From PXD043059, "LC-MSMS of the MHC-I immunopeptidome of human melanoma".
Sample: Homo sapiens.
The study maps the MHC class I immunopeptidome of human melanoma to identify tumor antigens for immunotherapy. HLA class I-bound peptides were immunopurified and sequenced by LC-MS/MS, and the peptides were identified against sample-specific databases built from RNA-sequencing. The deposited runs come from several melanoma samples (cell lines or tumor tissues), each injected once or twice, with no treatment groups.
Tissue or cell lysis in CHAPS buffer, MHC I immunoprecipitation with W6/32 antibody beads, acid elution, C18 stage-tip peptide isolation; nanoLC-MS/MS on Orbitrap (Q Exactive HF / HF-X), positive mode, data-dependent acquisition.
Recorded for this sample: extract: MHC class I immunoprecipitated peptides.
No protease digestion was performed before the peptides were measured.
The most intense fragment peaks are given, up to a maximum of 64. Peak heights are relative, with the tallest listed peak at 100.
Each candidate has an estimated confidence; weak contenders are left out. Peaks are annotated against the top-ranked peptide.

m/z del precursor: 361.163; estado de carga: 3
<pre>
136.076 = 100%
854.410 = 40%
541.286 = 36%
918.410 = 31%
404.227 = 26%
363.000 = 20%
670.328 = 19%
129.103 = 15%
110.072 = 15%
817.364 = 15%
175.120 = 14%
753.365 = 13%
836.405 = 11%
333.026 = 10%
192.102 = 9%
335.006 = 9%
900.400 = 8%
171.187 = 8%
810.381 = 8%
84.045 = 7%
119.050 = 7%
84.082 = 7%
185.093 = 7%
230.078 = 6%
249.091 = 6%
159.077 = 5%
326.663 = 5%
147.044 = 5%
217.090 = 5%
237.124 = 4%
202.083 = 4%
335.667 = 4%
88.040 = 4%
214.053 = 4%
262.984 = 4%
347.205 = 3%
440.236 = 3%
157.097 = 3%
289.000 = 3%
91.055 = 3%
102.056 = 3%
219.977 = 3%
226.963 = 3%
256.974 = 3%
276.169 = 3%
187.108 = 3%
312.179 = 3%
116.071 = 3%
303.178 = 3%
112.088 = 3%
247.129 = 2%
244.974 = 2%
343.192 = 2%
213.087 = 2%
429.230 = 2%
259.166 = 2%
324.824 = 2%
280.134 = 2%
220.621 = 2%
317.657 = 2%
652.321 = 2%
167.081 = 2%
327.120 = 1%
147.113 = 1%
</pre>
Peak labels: y1+ (175.120); y2+ (276.169); y3+ (347.205); y4+ (404.227); y5+ (541.286); y6+ (670.328); y6++ (335.667); y7+ (817.364); y8+ (918.410); y6-H2O+ (652.321); y6-H2O++ (326.663); y7-CH4SO+ (753.365); y8-CH4SO+ (854.410); y8-H2O+ (900.400); a2+ (237.124); int. TM(ox) (249.091); imm(E-H2O) (84.045); imm(E) (102.056); imm(H) (110.072); imm(R-NH3) (112.088); imm(Y) (136.076)
Hits:
  YTM(ox)EHGATR, firm
PTMs: oxidation on M3; Theoretical neutral mass: 1080.4658 Da; Source protein: Splicing factor YJU2 (YJU2, Q9BW85); Protein positions: 98-106; Species: Homo sapiens; Order not shown by the fragments: none